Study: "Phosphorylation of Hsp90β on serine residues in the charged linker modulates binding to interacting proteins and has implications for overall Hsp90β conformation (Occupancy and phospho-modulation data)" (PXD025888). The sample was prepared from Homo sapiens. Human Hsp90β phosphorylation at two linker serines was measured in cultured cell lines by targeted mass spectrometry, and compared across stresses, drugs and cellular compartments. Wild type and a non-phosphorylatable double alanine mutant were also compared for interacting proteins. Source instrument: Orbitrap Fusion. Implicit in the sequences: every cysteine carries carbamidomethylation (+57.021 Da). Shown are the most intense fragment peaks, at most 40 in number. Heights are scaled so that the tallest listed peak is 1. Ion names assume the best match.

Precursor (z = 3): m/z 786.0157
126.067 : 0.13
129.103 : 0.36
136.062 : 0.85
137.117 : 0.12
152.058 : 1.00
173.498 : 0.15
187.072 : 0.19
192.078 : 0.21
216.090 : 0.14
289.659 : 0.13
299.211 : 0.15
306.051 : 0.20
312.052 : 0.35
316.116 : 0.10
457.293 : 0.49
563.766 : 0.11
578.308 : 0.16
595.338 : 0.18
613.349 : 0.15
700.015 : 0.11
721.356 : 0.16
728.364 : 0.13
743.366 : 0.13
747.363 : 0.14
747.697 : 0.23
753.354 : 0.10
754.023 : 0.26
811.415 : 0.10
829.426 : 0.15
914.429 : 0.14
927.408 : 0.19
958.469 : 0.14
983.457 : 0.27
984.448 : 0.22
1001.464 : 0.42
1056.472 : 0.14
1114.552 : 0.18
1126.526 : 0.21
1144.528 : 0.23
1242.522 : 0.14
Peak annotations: -
Best hit: unknown
Neutral mass: 2355.025 Da